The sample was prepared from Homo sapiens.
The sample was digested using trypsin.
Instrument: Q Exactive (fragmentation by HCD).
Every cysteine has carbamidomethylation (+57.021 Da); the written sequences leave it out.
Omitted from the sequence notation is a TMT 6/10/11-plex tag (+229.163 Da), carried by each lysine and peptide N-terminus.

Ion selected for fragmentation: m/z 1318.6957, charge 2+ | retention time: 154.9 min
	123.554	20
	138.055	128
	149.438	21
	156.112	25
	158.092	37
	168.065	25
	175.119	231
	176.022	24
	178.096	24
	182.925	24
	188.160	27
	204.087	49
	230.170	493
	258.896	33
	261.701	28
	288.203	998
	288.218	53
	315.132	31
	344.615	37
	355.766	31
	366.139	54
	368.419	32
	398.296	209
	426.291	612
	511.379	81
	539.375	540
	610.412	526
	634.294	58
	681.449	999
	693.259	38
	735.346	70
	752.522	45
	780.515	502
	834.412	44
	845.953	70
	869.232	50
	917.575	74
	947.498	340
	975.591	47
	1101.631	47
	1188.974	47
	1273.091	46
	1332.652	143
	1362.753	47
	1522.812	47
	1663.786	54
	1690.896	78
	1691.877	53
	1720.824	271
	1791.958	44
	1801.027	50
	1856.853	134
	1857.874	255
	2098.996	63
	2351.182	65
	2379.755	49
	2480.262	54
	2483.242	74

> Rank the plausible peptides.
PVIAAVHGGCIGGGVDLVTACDIR (99%)

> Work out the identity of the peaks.
158.09 y1-NH3 | 175.12 y1 | 230.17 whole tag | 288.20 y2 | 398.30 a2 | 426.29 b2 | 511.38 a3 | 539.38 b3 | 610.41 b4 | 634.29 y5 | 681.45 b5 | 735.35 y6 | 752.52 a6 | 780.52 b6 | 834.41 y7 | 917.58 b7 | 947.50 y8 | 1332.65 y13

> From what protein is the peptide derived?
Delta(3,5)-Delta(2,4)-dienoyl-CoA isomerase, mitochondrial (ECH1, Q13011), residues 162 to 185.

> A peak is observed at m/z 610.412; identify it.
Ion: b4. m/z: 610.412. Corresponds to the first 4 residues (PVIA), charge 1+.

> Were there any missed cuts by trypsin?
None were missed.

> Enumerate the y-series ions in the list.
y1, y2, y5, y6, y7, y8 and y13.